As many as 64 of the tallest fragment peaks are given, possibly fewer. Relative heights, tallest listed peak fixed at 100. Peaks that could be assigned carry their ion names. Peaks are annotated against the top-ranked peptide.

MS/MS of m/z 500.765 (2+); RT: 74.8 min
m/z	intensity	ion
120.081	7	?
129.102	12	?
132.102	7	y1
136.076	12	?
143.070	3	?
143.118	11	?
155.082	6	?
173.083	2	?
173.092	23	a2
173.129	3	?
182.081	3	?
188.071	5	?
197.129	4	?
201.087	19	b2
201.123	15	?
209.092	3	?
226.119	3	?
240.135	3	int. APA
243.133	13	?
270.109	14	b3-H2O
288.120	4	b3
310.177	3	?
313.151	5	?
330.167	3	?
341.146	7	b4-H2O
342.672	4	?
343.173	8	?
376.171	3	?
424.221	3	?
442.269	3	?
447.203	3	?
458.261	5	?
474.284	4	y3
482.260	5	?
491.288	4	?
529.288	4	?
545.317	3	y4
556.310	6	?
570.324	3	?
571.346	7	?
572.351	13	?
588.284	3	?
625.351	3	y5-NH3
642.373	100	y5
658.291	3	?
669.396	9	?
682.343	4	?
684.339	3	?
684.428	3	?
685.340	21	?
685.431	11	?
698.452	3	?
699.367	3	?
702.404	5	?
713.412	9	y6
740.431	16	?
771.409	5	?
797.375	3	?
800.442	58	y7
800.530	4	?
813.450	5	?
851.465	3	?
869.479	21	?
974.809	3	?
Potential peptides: {"AESAPAWRL": "99%"}
Modifications: none; Calculated monoisotopic mass: 999.5138 Da; Matched intensity: 45%; Bond coverage: 6 of 8; Source protein: Programmed cell death protein 2 (PDCD2, Q16342); Precursor neutral mass: 999.515 Da; Order not fixed by the main ion series: A1-E2, W7-R8
Probable second peptide in the scan: KTDLLLEPYNKY, charge 3, m/z 499.61; its peaks: y1 182.081, y2 310.177, y3 424.221, b4 458.261, b5 571.346, y5 684.339, b6 684.428

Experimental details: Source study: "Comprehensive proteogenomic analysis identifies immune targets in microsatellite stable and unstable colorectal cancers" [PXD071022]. Sample: Homo sapiens. Experimental condition: material: primary tumor tissue (colon); clinical group: colorectal signet ring cell carcinoma; extract: HLA class I peptides (W6/32 immunoprecipitation). Protease digestion: not performed. Spectra from Orbitrap Ascend.